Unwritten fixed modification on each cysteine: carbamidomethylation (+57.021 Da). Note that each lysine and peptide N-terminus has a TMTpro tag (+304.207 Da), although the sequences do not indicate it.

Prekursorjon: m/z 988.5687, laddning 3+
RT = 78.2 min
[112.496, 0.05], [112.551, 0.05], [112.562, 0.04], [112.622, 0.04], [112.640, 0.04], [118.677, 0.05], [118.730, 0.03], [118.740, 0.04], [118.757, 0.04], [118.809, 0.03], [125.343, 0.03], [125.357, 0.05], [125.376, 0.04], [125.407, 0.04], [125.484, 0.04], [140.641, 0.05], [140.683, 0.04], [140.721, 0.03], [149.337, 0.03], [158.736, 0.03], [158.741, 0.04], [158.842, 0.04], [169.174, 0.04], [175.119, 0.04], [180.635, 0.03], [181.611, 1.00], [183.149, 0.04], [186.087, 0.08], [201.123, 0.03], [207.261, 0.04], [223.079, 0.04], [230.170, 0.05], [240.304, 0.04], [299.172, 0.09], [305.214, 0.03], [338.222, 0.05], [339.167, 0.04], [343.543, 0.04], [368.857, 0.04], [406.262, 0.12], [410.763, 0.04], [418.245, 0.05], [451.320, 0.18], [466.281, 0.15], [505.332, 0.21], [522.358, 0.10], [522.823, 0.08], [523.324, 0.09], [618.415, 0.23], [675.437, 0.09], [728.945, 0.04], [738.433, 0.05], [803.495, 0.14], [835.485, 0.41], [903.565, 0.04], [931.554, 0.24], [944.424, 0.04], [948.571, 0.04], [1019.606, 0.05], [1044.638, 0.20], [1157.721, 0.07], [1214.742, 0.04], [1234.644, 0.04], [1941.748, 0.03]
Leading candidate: TVLGQQILGQLDSSSLALPSEAK (almost certain)
Mods: only the fixed ones | Theoretical neutral mass: 2962.6836 Da | Share of listed intensity explained: 46% | From protein: Plakophilin-2 (PKP2, Q99959)
Explained peaks: y1 = 451.320; y2 = 522.358; y4 = 738.433; y5 = 835.485; y5^2 = 418.245; y6 = 948.571; y7 = 1019.606; b1 = 406.262; b2 = 505.332; b3 = 618.415; b4 = 675.437; b5 = 803.495; b6 = 931.554; b7 = 1044.638; b8 = 1157.721; b9 = 1214.742; int GQ = 186.087; int SL = 201.123; int LGQ = 299.172; cleaved tag = 305.214

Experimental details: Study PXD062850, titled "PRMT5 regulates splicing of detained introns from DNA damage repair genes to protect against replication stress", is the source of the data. The biological material was derived from Homo sapiens. Recorded for this sample: material: Merkel cell carcinoma cells. Cleavage enzyme: trypsin. Fragmentation: HCD; instrument: Orbitrap Eclipse.